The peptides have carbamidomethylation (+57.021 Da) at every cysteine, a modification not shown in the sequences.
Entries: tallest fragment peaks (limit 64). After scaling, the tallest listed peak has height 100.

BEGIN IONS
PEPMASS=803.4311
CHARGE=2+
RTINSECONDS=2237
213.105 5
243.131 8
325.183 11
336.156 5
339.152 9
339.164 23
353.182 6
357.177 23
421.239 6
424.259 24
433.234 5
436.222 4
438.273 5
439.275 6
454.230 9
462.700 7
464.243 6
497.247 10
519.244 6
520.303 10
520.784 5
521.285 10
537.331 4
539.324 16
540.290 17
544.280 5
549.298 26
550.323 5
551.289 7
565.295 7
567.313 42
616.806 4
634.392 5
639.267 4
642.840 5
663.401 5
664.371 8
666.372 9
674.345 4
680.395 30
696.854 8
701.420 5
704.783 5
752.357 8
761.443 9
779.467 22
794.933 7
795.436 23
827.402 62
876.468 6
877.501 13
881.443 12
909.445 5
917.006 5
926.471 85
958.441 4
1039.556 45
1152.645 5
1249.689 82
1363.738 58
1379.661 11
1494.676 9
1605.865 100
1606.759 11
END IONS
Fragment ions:
mz,ion
1605.865,precursor
926.471,y8
1249.689,y11
827.402,y7
1363.738,y12
1039.556,y9
567.313,b5
680.395,b6
549.298,b5-H2O
357.177,b3
339.164,b3-H2O
779.467,b7
540.290,y4
454.230,b4
243.131,b2
1152.645,y10
438.273,int INPL
909.445,y8-NH3
436.222,b4-H2O
First choice: EINPLIVTADDHLR
Reliability: 0.99
Could also be: none in contention
Modified residues: none | Chemical formula: C70H116N20O23 | Theoretical neutral mass: 1604.8522 Da | Matched intensity: 65% | Backbone bonds with an ion: 7 of 13 | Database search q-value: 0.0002 | Protein match: Succinate--CoA ligase [ADP-forming] subunit beta (sucC, B8GYZ1) | Protein positions: 207-220 | Precursor neutral mass: 1604.848 Da | Termini: one end was not made by the enzyme | Residues the ladder does not order: E1-I2, T8-D10, D11-R14

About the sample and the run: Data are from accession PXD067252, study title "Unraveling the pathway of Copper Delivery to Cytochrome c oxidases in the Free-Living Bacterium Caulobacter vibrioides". The sample material stems from Caulobacter vibrioides NA1000. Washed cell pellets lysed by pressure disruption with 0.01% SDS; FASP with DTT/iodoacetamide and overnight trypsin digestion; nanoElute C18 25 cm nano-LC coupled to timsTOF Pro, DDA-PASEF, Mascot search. The sample: strain: NA1000; material: whole cells. Proteins were digested with trypsin. MS/MS acquired on timsTOF Pro.